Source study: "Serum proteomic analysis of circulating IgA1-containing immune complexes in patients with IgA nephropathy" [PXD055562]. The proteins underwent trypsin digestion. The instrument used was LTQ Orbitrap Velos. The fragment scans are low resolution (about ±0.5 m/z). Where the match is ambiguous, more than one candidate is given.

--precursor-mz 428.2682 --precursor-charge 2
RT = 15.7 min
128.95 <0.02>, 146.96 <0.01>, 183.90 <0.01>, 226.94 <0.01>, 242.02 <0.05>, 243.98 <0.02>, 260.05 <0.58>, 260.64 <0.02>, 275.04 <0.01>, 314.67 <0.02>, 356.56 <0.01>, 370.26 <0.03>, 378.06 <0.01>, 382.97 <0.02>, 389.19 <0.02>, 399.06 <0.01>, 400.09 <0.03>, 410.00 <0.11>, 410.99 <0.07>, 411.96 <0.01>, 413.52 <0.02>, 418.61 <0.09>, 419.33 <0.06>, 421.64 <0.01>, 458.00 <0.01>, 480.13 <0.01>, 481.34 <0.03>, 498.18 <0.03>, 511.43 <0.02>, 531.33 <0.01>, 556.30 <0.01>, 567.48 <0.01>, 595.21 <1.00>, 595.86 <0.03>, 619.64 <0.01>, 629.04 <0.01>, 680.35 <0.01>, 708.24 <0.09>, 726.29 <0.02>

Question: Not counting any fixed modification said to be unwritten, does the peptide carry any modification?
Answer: No, there is none to report.

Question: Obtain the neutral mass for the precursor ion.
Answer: Evaluating 2 × (m/z − 1.00728) gives 854.522 Da.

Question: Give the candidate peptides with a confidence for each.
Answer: PEGKALLK
Match probability: 95%

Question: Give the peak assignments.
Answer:
y2	260.05
p-H2O^2	419.33

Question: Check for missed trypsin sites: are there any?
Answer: n = 1; after K4.

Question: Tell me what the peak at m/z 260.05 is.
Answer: The m/z 260.05 peak is y2, meaning the last 2 residues (LK), charge 1+.